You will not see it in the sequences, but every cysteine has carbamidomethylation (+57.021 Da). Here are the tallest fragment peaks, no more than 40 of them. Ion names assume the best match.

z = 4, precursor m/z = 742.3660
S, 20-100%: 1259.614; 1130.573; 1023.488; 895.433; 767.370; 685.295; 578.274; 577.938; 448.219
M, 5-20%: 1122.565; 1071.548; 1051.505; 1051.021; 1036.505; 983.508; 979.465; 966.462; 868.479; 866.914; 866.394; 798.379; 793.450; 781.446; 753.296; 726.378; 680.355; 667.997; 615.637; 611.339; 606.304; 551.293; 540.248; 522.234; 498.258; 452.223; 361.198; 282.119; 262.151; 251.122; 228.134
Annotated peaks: y2 at 262.151; y4 at 522.234; y5 at 685.295; y6 at 798.379; y7 at 895.433; y7²⁺ at 448.219; y8 at 966.462; y9 at 1023.488; y10 at 1122.565; y19²⁺ at 1051.021; b3 at 282.119; b5 at 452.223; b6 at 551.293; b8 at 767.370; b16³⁺ at 540.248; b17²⁺ at 866.394; b17³⁺ at 577.938; b18³⁺ at 615.637; b21²⁺ at 1036.505; internal-VGA at 228.134; b17³⁺ 13C at 578.274
Suggested sequence: GHSVAVTDVN[Deamidated]GDGRHDLLVGAPLYMESR (0.99)
Modified residues: deamidation on N10 | Formula: C126H200N38O43S | Calculated monoisotopic mass: 2965.4352 Da | Precursor mass error: -0.1 ppm | Cleavages seen: 15 of 27 | Protein's organism: Homo sapiens | Measured neutral mass: 2965.435 Da | Order not shown by the fragments: G1-S3, V4-A5, T7-D8, N10-D16, M25-E26, S27-R28

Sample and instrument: Taxonomy: Homo sapiens. The sample: material: peripheral blood mononuclear cell nuclear extract; treatment: none (nuclear proteome); extract: nuclear extract, FASP digest; method: label-free, UPS2 spike-in. Peptide fragmentation: HCD.